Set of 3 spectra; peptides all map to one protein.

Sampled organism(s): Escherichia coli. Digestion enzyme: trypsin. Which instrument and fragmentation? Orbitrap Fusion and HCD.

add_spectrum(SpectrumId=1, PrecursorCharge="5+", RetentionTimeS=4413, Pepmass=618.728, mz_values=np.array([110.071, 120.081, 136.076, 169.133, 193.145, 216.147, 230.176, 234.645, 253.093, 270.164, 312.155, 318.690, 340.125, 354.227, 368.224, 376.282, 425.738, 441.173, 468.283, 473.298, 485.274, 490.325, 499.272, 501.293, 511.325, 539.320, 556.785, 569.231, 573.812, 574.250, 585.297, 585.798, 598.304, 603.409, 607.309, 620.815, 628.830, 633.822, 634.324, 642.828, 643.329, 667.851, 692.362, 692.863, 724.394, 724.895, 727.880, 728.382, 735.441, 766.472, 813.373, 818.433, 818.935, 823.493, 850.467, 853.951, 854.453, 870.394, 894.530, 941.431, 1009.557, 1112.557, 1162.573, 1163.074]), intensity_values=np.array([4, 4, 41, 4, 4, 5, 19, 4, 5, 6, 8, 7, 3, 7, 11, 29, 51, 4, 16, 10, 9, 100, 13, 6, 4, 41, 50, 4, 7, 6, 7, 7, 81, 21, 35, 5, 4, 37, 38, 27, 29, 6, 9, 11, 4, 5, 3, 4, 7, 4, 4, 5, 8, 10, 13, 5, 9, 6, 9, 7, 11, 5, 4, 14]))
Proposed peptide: [TMT6plex]-THAPVDFDTAVASTITSHDAGYINK[TMT6plex] (99%)
Fragment assignments:
110.071,immonium H
120.081,immonium F
136.076,immonium Y
234.645,b2 2+
253.093,HD internal
270.164,b3 2+
312.155,PVD internal
318.690,b4 2+
340.125,SHD internal
368.224,b5 2+
376.282,y1
425.738,b6 2+
441.173,TSHD internal
468.283,b2
473.298,y2-NH3
490.325,y2
499.272,b7 2+
511.325,a3
539.320,b3
556.785,b8 2+
573.812,y8 2+
574.250,PVDFD internal
598.304,b9-H2O 2+
603.409,y3
607.309,b9 2+
633.822,b10-H2O 2+
634.324,b10-H2O 2+ isotope
642.828,b10 2+
643.329,b10 2+ isotope
667.851,y10 2+
692.362,b11 2+
692.863,b11 2+ isotope
724.394,y11 2+
724.895,y11 2+ isotope
727.880,b12 2+
728.382,b12 2+ isotope
735.441,b5
766.472,y4
818.433,y13 2+
818.935,y13 2+ isotope
823.493,y5
850.467,b6
853.951,y14 2+
854.453,y14 2+ isotope
894.530,y6
1009.557,y7
1112.557,b8
1162.573,b21 2+

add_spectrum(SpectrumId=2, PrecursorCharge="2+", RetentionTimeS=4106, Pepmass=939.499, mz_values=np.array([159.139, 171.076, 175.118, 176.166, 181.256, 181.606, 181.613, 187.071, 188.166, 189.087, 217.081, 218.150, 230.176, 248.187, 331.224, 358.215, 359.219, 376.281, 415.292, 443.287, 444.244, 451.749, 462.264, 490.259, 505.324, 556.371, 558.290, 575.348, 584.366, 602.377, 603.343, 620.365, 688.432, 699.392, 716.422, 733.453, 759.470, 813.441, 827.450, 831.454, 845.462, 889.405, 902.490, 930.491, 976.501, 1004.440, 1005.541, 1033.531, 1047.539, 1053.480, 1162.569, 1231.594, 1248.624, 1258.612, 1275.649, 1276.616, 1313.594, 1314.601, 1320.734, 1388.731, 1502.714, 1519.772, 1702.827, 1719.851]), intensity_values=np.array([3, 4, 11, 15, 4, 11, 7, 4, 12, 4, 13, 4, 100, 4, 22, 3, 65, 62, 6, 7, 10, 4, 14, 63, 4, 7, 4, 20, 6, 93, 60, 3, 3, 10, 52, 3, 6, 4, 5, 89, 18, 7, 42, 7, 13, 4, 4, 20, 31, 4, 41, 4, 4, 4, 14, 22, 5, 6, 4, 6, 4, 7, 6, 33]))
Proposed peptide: [TMT6plex]-EMLLDAMENPEK[TMT6plex] (99%)
Fragment assignments:
187.071,DA internal
331.224,a1
358.215,MLL internal
359.219,b1
376.281,y1
462.264,a2
490.259,b2
505.324,y2
575.348,a3
584.366,y3-H2O
602.377,y3
603.343,b3
688.432,a4
699.392,y4-NH3
716.422,b4
813.441,b5-H2O
827.450,y5-H2O
831.454,b5
845.462,y5
902.490,b6
930.491,p-H2O 2+
976.501,y6
1005.541,a7
1033.531,b7
1047.539,y7
1162.569,b8
1248.624,a9
1258.612,b9-H2O
1275.649,y9
1276.616,b9
1388.731,y10
1502.714,b11
1519.772,y11

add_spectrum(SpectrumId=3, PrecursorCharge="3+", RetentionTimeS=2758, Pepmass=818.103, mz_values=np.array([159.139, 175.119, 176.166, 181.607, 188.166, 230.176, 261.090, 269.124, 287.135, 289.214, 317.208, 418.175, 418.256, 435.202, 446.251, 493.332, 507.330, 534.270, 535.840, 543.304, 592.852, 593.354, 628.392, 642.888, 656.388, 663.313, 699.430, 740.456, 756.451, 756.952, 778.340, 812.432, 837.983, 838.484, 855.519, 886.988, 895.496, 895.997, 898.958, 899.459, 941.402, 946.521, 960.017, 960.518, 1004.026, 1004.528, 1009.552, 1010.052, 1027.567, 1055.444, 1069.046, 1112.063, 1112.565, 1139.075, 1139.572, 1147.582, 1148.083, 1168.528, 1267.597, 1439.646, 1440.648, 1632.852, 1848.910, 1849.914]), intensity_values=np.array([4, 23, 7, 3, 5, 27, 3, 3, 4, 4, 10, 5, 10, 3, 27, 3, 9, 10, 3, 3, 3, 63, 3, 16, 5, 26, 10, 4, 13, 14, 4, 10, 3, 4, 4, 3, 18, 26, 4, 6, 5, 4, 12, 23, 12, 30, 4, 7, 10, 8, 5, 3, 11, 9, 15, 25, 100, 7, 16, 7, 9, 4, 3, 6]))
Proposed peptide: [TMT6plex]-SEPIK[TMT6plex]GDVLNYDEVMER (99%)
Fragment assignments:
175.119,y1
261.090,ME internal
287.135,y2-NH3
289.214,a1
317.208,b1
418.175,y3-NH3
418.256,a2
435.202,y3
446.251,b2
507.330,b5 2+
534.270,y4
535.840,b6 2+
543.304,b3
593.354,b7 2+
628.392,a4
642.888,b8 2+
656.388,b4
663.313,y5
699.430,b9 2+
740.456,PIK[TMT6plex]GD internal
756.451,b10 2+
756.952,b10 2+ isotope
778.340,y6
812.432,p-NH3 3+
837.983,b11 2+
838.484,b11 2+ isotope
886.988,b12-NH3 2+
895.496,b12 2+
895.997,b12 2+ isotope
898.958,y13 2+
899.459,y13 2+ isotope
941.402,y7
960.017,b13 2+
960.518,b13 2+ isotope
1004.026,y15 2+
1009.552,b14 2+
1010.052,b14 2+ isotope
1055.444,y8
1139.572,b16 2+
1168.528,y9
1267.597,y10
1439.646,y12
1440.648,y12 isotope

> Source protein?
Formate acetyltransferase 1 (pflB, P09373).

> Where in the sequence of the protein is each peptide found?
THAPVDFDTAVASTITSHDAGYINK (68-92), SEPIKGDVLNYDEVMER (463-479), EMLLDAMENPEK (714-725).

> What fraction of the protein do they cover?
Sequence coverage: 54/760 residues, 7%.